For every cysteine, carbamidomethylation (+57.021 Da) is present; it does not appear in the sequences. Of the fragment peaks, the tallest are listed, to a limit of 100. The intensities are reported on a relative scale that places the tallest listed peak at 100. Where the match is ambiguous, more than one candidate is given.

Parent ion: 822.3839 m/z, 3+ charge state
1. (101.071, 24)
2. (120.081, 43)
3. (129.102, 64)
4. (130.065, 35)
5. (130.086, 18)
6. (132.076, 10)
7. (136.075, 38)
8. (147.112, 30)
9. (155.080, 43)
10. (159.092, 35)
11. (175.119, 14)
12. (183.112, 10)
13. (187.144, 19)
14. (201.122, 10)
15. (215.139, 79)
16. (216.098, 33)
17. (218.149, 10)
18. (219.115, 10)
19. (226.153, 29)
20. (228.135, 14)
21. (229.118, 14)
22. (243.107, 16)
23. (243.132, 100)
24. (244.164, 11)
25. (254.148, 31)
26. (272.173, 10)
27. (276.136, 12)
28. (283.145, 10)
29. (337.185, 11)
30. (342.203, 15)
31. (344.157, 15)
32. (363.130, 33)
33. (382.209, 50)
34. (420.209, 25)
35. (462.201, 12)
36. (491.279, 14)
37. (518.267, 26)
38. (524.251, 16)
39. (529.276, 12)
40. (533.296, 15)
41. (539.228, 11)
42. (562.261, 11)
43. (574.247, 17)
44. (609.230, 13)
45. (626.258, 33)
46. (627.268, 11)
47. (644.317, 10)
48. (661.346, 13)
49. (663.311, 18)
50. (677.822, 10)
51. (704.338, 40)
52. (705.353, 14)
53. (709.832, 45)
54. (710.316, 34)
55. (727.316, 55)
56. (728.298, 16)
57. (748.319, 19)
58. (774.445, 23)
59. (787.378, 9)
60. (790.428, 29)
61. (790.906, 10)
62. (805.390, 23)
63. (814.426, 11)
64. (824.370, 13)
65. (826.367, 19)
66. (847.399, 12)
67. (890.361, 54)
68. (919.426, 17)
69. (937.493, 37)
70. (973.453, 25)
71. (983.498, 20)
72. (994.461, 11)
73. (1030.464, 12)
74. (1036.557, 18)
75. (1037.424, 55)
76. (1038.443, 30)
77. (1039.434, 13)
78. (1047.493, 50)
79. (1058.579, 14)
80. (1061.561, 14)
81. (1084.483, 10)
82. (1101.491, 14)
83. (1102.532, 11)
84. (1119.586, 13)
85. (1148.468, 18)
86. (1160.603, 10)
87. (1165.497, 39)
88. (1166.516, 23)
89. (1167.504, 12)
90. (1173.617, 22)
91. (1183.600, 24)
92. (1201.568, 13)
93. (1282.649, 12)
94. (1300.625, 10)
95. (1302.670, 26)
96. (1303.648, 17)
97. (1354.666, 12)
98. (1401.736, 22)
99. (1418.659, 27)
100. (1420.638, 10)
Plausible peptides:
1. KM(ox)ELWTNQPGVQFYTSNM(ox)MK [0.55]
2. KM(ox)ELWTNQPGVQFYTSNMM(ox)K [0.40]
Ions assigned for the leading candidate:
101.07: immonium Q
120.08: immonium F
129.10: y1-H2O
130.09: y1-NH3
136.08: immonium Y
147.11: y1
159.09: immonium W
254.15: PGV internal
276.14: b2
344.16: b5-NH3^2
382.21: QPGV internal
518.27: b4
524.25: b8^2
529.28: PGVQF internal
539.23: y4
562.26: y5-CH4SO
574.25: y9-H2O^2
609.23: y5-NH3
626.26: y5
663.31: y6-CH4SO
677.82: y12-CH4SO^2
704.34: b5
709.83: y12^2
727.32: y6
787.38: b6-H2O
805.39: b6
826.37: y7-CH4SO
890.36: y7
919.43: b7
1030.46: b8-NH3
1037.42: y8
1047.49: b8
1101.49: y9-CH4SO
1148.47: y9-NH3
1165.50: y9
1201.57: b10
1282.65: b11-H2O
1300.63: b11
1418.66: y12

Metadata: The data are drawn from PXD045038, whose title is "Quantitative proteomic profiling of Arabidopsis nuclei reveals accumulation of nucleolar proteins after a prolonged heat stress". Origin (species): Arabidopsis thaliana. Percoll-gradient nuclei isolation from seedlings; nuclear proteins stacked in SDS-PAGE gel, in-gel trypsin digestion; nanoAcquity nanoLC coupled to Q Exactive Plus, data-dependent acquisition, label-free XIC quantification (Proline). The sample: strain: Col-0; material: seedling nuclei; time: 15-day-old seedlings; medium: MS medium with 1% sucrose; extract: nuclear protein extract. The digestion used trypsin. The instrument used was Q Exactive Plus.